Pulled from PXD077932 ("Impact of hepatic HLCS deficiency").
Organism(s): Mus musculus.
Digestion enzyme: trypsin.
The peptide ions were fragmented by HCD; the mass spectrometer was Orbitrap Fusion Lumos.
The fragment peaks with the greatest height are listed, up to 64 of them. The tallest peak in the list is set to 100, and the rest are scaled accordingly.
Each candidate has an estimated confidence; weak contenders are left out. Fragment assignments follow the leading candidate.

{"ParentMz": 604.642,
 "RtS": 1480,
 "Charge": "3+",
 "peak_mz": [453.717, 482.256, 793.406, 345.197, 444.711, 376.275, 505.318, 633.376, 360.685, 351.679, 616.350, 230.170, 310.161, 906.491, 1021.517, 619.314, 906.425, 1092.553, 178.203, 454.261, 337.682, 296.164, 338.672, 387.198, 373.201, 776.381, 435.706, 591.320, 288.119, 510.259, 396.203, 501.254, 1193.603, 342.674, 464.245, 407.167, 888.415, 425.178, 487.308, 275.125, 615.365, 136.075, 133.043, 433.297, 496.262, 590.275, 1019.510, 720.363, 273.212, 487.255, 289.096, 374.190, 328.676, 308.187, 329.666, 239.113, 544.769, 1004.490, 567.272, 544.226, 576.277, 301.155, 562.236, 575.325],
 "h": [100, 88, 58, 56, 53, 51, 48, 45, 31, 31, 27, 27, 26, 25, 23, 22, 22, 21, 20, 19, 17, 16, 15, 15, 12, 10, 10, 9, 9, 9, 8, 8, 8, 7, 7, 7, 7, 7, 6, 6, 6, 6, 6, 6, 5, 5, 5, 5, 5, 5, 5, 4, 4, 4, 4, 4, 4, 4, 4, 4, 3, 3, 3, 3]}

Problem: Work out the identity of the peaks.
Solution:
376.275,y1
505.318,y2
633.376,y3
793.406,y4
906.491,y5
1021.517,y6
1092.553,y7
1193.603,y8
345.197,b1
482.256,b2
619.314,b3
310.161,b3++
720.363,b4
360.685,b4++
396.203,b5++
906.425,b6
453.717,b6++
1019.510,b7
510.259,b7++
590.275,b8++
487.308,y2-H2O
615.365,y3-H2O
616.350,y3-NH3
308.187,y3-H2O++
776.381,y4-NH3
1004.490,y6-NH3
464.245,b2-H2O
301.155,b3-H2O++
351.679,b4-H2O++
387.198,b5-H2O++
888.415,b6-H2O
444.711,b6-H2O++
501.254,b7-H2O++
454.261,a2
591.320,a3
239.113,internal HT
275.125,internal HH
288.119,internal TAD
289.096,internal C(cam)Q
425.178,internal HTAD
133.043,immonium C(cam)
230.170,tag ion

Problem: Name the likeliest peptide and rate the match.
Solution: (tmt)-DHHTADLC(cam)QEK(tmt)
Confidence: 0.99

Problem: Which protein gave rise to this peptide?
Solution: Protein-glutamine gamma-glutamyltransferase 2 (Tgm2, P21981), residues 20 to 30.

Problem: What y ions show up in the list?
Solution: y1, y2, y3, y4, y5, y6, y7 and y8.

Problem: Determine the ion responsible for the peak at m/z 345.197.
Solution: The peak at m/z 345.197 is b1: the first residue (D), charge 1+.

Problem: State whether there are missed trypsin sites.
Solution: Zero missed sites.